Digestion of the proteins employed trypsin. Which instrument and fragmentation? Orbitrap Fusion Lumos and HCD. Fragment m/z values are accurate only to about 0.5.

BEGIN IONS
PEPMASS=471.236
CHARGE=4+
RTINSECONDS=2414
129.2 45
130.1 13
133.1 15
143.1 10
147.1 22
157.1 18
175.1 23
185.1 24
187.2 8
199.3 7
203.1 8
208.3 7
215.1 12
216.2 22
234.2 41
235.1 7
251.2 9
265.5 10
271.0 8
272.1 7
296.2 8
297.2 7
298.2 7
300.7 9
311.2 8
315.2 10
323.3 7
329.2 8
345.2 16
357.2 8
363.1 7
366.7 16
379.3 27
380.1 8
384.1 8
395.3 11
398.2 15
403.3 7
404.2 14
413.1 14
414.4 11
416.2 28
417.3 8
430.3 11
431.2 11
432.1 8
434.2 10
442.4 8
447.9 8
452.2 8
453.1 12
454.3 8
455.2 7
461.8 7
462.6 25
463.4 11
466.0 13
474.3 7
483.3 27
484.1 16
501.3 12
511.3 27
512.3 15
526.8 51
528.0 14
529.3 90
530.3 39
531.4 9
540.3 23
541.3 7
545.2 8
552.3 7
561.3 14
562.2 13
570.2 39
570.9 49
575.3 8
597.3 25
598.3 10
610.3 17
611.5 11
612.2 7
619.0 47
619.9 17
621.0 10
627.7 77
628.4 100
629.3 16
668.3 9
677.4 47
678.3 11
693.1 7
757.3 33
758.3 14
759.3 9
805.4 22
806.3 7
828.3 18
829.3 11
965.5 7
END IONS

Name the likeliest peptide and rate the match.
SKVTLVDSSC(+57.02)KDQAESK 99%

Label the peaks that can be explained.
y1-H2O 129.2, y1 147.1, b2 216.2, y2 234.2, b3 315.2, y3-H2O 345.2, y3 363.1, b4-H2O 398.2, y7^2+ 403.3, b4 or y4-H2O 416.2, y4 434.2, y8-H2O^2+ 474.3, y8^2+ 483.3, y9^2+ 526.8, b5 529.3, b5 13C 530.3, y5 562.2, y10^2+ 570.2, y11^2+ 627.7, b6 628.4, b6 13C 629.3, y6 or y12^2+ 677.4, y7 805.4, y7 13C 806.3, y8 965.5

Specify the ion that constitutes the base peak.
m/z 628.4: b6, the first 6 residues (SKVTLV), charge 1+.

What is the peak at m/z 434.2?
The peak at m/z 434.2 is y4: the last 4 residues (AESK), charge 1+.